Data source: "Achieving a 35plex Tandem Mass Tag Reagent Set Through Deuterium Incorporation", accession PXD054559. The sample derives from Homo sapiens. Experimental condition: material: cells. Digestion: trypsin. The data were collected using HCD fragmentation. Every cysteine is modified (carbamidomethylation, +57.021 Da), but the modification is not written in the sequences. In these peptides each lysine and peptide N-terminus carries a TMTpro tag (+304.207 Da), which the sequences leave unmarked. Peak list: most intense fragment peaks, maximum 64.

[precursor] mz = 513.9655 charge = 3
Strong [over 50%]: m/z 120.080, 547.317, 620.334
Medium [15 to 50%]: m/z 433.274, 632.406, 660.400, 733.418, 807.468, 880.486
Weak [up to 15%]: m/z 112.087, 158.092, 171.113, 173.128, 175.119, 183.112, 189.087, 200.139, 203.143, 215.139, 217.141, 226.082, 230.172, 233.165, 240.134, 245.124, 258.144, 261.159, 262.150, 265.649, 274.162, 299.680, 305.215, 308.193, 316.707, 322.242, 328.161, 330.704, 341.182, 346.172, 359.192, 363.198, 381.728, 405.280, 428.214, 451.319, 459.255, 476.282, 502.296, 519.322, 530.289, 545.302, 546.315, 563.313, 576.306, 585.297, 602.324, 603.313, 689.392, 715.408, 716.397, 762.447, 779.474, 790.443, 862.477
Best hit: QNLFLGSLTSR
Conf.: 99%
Theoretical neutral mass: 1538.8741 Da
Precursor error: +0.3 ppm
Explained intensity: 92%
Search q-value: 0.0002
Order not fixed by the main ion series: none
Peak labels:
- imm(R-NH3), 112.087
- imm(F), 120.080
- y1-NH3, 158.092
- int(LG), 171.113
- y1, 175.119
- int(TS), 189.087
- int(LT), 215.139
- int(LF-CO), 233.165
- int(LGS-H2O), 240.134
- y2-NH3, 245.124
- int(LGS), 258.144
- int(LF), 261.159
- y2, 262.150
- cleaved tag, 305.215
- y3-NH3, 346.172
- int(GSLT), 359.192
- y3, 363.198
- a1, 405.280
- b1, 433.274
- y4-NH3, 459.255
- y4, 476.282
- a2, 519.322
- b2-NH3, 530.289
- y5-H2O, 545.302
- b2, 547.317
- y5, 563.313
- y6-H2O, 602.324
- y6-NH3, 603.313
- y6, 620.334
- a3, 632.406
- b3, 660.400
- y7-H2O, 715.408
- y7-NH3, 716.397
- y7, 733.418
- a4, 779.474
- b4-NH3, 790.443
- b4, 807.468
- y8-H2O, 862.477
- y8, 880.486